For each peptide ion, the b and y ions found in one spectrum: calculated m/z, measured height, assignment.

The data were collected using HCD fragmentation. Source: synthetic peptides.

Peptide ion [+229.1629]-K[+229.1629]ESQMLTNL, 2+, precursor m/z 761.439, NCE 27
m=246.14 h=110 (y2);
m=347.19 h=100 (y3);
m=460.28 h=30 (y4);
m=466.28 h=110 (b4++);
m=531.80 h=360 (b5++);
m=587.43 h=30 (b1);
m=588.35 h=889 (b6++);
m=591.32 h=20 (y5);
m=638.87 h=999 (b7++);
m=695.89 h=999 (b8++);
m=716.47 h=50 (b2);
m=803.50 h=20 (b3);
m=931.56 h=60 (b4);
m=1062.60 h=90 (b5);
m=1175.69 h=140 (b6);
m=1276.73 h=70 (b7)

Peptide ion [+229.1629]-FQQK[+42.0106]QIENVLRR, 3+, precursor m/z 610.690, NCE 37
m=175.12 h=999 (y1);
m=222.66 h=20 (y3++);
m=272.19 h=80 (y4++);
m=329.21 h=649 (y5++);
m=331.22 h=60 (y2);
m=377.24 h=260 (b1);
m=393.73 h=180 (y6++);
m=402.23 h=759 (b4++);
m=444.30 h=120 (y3);
m=450.27 h=140 (y7++);
m=466.26 h=150 (b5++);
m=505.30 h=500 (b2);
m=514.30 h=90 (y8++);
m=522.81 h=90 (b6++);
m=543.37 h=50 (y4);
m=587.33 h=40 (b7++);
m=599.36 h=130 (y9++);
m=633.36 h=869 (b3);
m=657.42 h=200 (y5);
m=663.39 h=100 (y10++);
m=693.88 h=40 (b9++);
m=727.42 h=280 (y11++);
m=786.46 h=220 (y6);
m=803.46 h=500 (b4);
m=828.48 h=490 (b11++);
m=899.54 h=110 (y7);
m=931.52 h=450 (b5);
m=1027.60 h=70 (y8);
m=1044.60 h=70 (b6);
m=1173.65 h=120 (b7);
m=1287.69 h=40 (b8)

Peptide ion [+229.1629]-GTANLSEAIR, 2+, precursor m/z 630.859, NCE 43
m=175.12 h=999 (y1);
m=287.19 h=140 (b1);
m=288.20 h=110 (y2);
m=359.24 h=390 (y3);
m=388.24 h=250 (b2);
m=459.28 h=300 (b3);
m=488.28 h=70 (y4);
m=573.32 h=939 (b4);
m=575.31 h=110 (y5);
m=686.40 h=350 (b5);
m=688.40 h=70 (y6);
m=773.44 h=250 (b6);
m=802.44 h=60 (y7);
m=873.48 h=60 (y8);
m=902.48 h=310 (b7);
m=973.52 h=150 (b8);
m=974.53 h=140 (y9)

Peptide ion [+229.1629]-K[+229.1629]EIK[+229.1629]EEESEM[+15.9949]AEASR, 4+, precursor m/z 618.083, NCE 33
m=175.12 h=220 (y1);
m=262.15 h=20 (y2);
m=294.22 h=90 (b1++);
m=333.19 h=380 (y3);
m=340.66 h=30 (y6++);
m=358.74 h=240 (b2++);
m=396.28 h=70 (b4+++);
m=415.28 h=60 (b3++);
m=439.29 h=240 (b5+++);
m=462.23 h=120 (y4);
m=482.30 h=330 (b6+++);
m=525.32 h=440 (b7+++);
m=533.27 h=220 (y5);
m=554.33 h=190 (b8+++);
m=597.34 h=999 (b9+++);
m=646.35 h=400 (b10+++);
m=670.03 h=120 (b11+++);
m=680.30 h=80 (y6);
m=713.05 h=270 (b12+++);
m=722.95 h=20 (b6++);
m=736.73 h=90 (b13+++);
m=765.74 h=120 (b14+++);
m=787.47 h=30 (b7++);
m=820.89 h=30 (y12++);
m=877.43 h=40 (y13++);
m=895.51 h=110 (b9++);
m=896.38 h=40 (y8);
m=1025.42 h=20 (y9)

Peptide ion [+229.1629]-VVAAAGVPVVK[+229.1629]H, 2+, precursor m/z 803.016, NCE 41
m=156.08 h=170 (y1);
m=329.24 h=999 (b1);
m=428.31 h=669 (b2);
m=499.34 h=659 (b3);
m=513.33 h=480 (y2);
m=570.38 h=529 (b4);
m=612.40 h=210 (y3);
m=641.42 h=340 (b5);
m=698.44 h=799 (b6);
m=711.47 h=50 (y4);
m=725.48 h=40 (b11++);
m=797.51 h=460 (b7);
m=808.52 h=529 (y5);
m=894.56 h=10 (b8);
m=907.59 h=30 (y6);
m=964.61 h=60 (y7);
m=993.63 h=50 (b9);
m=1035.65 h=40 (y8);
m=1092.70 h=20 (b10);
m=1106.69 h=40 (y9);
m=1177.73 h=30 (y10);
m=1276.79 h=20 (y11)

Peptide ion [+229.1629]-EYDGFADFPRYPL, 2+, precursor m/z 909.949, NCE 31
m=229.15 h=110 (y2);
m=359.21 h=180 (b1);
m=392.22 h=40 (y3);
m=522.28 h=70 (b2);
m=548.32 h=30 (y4);
m=637.30 h=559 (b3);
m=645.37 h=130 (y5);
m=694.32 h=50 (b4);
m=714.34 h=250 (b10++);
m=792.44 h=999 (y6);
m=795.87 h=120 (b11++);
m=841.39 h=70 (b5);
m=907.47 h=40 (y7);
m=912.43 h=80 (b6);
m=978.50 h=30 (y8);
m=1027.46 h=779 (b7);
m=1174.53 h=140 (b8);
m=1182.59 h=360 (y10);
m=1297.62 h=40 (y11);
m=1460.68 h=80 (y12)

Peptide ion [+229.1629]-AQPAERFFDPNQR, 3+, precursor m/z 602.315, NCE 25
m=175.12 h=20 (y1);
m=429.27 h=10 (b2);
m=441.75 h=20 (b6++);
m=514.27 h=529 (y4);
m=515.29 h=110 (b7++);
m=540.27 h=20 (y8++);
m=646.34 h=999 (b9++);
m=726.40 h=20 (b5);
m=751.88 h=10 (b11++);
m=815.91 h=20 (b12++)

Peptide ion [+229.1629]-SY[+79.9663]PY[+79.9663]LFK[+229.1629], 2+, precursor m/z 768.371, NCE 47
m=317.20 h=999 (b1);
m=376.28 h=559 (y1);
m=488.76 h=30 (y5++);
m=523.34 h=360 (y2);
m=560.23 h=290 (b2);
m=636.43 h=160 (y3);
m=879.46 h=30 (y4);
m=900.31 h=30 (b4);
m=976.51 h=60 (y5);
m=1013.40 h=10 (b5)

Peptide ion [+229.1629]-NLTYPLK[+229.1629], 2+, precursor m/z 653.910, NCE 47
m=344.21 h=999 (b1);
m=376.28 h=460 (y1);
m=457.30 h=350 (b2);
m=489.36 h=80 (y2);
m=558.34 h=250 (b3);
m=586.41 h=260 (y3);
m=721.41 h=40 (b4);
m=749.48 h=40 (y4)

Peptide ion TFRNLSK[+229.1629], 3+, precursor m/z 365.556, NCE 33
m=203.12 h=60 (b3++);
m=232.16 h=20 (y2++);
m=249.12 h=20 (b2);
m=260.14 h=20 (b4++);
m=376.28 h=869 (y1);
m=405.22 h=150 (b3);
m=423.77 h=500 (y5++);
m=463.31 h=999 (y2);
m=497.31 h=829 (y6++);
m=519.27 h=390 (b4);
m=576.39 h=50 (y3);
m=632.35 h=40 (b5);
m=690.43 h=80 (y4)